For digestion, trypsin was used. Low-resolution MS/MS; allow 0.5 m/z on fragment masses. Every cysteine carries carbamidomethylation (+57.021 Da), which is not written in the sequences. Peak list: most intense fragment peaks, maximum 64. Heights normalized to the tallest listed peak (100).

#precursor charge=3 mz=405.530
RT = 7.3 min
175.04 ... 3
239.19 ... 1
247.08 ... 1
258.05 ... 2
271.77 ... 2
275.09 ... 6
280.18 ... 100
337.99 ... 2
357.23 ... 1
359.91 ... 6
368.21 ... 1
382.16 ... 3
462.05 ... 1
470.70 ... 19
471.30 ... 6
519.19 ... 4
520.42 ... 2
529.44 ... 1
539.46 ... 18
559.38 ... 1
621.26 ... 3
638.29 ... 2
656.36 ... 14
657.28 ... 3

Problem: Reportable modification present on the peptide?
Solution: Modifications to report: none.

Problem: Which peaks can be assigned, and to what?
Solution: 175.04 y1 +R; 559.38 y4 +VRE; 280.18 y4 2+; 337.99 y5 2+ +D; 470.70 y7 2+ +HE; 539.46 y8 2+ +H; 359.91 y8 3+; 275.09 b2 +HH; 656.36 b5 +HED; 657.28 b5 13C

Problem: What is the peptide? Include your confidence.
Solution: HHHEDVRER
Chance of being right: 99%
Alternative assignments: none

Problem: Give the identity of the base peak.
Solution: m/z 280.18 = y4 2+; the last 4 residues (VRER), charge 2+.

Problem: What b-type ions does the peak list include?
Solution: b2 and b5.